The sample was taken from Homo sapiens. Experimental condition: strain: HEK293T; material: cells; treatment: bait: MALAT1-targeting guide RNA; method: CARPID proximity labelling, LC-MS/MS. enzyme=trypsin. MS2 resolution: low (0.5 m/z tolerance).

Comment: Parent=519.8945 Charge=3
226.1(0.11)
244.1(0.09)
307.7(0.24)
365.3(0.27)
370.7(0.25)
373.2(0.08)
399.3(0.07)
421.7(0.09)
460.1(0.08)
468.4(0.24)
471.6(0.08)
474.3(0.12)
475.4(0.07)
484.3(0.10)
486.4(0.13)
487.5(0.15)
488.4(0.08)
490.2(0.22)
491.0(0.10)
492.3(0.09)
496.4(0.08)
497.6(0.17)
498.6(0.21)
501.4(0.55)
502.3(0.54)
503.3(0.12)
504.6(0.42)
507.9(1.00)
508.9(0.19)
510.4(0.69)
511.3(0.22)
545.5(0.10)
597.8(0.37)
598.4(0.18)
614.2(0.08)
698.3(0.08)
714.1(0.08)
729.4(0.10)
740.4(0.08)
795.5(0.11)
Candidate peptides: none found
Measured neutral mass: 1556.662 Da